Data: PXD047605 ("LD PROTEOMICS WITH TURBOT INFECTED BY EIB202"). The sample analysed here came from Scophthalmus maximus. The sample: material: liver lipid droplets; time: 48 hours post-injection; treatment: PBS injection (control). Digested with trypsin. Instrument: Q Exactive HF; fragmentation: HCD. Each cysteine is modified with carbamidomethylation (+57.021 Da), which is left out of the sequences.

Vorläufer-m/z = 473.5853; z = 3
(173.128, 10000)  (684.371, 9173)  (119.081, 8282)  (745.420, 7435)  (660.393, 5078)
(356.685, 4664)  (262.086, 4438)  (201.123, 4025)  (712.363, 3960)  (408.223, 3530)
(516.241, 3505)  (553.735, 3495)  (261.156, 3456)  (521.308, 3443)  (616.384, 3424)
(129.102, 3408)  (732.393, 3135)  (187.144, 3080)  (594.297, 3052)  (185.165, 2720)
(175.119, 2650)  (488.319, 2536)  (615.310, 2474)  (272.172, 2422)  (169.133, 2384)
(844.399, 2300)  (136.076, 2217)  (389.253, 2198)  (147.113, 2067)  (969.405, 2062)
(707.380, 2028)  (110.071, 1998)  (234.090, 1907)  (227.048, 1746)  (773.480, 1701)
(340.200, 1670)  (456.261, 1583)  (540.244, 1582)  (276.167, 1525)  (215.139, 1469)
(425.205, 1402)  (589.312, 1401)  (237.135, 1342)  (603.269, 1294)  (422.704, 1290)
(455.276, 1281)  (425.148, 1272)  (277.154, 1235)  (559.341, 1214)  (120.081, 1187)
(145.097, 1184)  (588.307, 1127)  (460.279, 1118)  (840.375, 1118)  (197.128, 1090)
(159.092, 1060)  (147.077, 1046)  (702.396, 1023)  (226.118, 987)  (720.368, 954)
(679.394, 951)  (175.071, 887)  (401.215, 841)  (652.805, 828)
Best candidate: SQHLAGIPVDEPR
Posterior probability: 99%
PTMs: none
Theoretical neutral mass: 1417.7314 Da
Error: +1.9 ppm
Share of listed intensity explained: 17%
Cleavages seen: 7 of 12
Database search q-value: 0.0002
Measured neutral mass: 1417.734 Da
Order not fixed by the main ion series: S1-G6
Annotation: y(6)^2+ at 356.685, y(6) at 712.363, y(4) at 516.241, b(6) at 594.297, y(1) at 175.119, y(5) at 615.310, y(2) at 272.172, b(7) at 707.380, H immonium at 110.071, y(3) at 401.215
Probably co-isolated: TCYLFNK (2+, m/z 473.23): y(1) at 147.113, y(2) at 261.156, b(2) at 262.086, y(3) at 408.223, b(3) at 425.148, y(4) at 521.308, y(5) at 684.371, y(6) at 844.399